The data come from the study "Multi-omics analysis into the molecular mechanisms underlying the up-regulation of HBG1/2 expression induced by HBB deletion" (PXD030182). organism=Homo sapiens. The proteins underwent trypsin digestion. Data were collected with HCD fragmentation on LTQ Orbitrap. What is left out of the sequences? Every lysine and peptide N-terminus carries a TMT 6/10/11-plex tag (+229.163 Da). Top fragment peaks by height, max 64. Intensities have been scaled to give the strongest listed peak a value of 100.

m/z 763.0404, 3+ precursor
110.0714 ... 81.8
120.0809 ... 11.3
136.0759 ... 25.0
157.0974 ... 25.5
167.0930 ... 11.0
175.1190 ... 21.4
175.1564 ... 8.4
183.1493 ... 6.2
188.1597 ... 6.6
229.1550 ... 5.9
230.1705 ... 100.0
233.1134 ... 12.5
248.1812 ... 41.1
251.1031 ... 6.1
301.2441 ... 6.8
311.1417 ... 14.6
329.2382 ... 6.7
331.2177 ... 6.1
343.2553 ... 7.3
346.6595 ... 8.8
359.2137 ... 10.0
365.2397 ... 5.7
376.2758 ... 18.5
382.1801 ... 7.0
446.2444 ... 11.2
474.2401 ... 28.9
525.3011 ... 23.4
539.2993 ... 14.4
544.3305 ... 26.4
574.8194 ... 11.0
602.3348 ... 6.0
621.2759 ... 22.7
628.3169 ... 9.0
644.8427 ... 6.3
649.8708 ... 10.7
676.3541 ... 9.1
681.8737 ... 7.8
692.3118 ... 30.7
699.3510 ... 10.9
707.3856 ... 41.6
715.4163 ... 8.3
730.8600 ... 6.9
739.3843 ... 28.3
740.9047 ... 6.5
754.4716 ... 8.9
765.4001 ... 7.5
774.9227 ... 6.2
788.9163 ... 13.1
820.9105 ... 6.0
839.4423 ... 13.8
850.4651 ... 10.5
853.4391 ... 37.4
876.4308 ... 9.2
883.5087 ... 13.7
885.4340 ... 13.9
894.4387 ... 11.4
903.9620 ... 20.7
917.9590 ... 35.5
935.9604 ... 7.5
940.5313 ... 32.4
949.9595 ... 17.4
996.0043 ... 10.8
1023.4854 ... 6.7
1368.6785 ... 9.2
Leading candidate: EDM(ox)AALEKDYEEVGVD
Certainty: high, 99%
Modifications: oxidation on M3 | Formula: C92[13C]8H157N19[15N]2O37S | Theoretical neutral mass: 2286.0979 Da | Precursor error: +0.6 ppm | Matched intensity: 35% | Backbone bonds with an ion: 11 of 15 | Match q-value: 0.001 | Neutral mass: 2286.099 Da | Peptide ends: one end was not made by the enzyme
Assigned peaks:
136.0759,Imm-Y
230.1705,tag ion
233.1134,y2
331.2177,a1
359.2137,b1
446.2444,a2
474.2401,b2
602.3348,EKD internal
621.2759,b3
628.3169,b4-CH4SO
681.8737,b8^2
692.3118,b4
699.3510,b5-CH4SO
715.4163,LEKD internal
739.3843,b9^2
765.4001,EKDY internal
820.9105,b10^2
876.4308,b6
885.4340,b11^2
949.9595,b12^2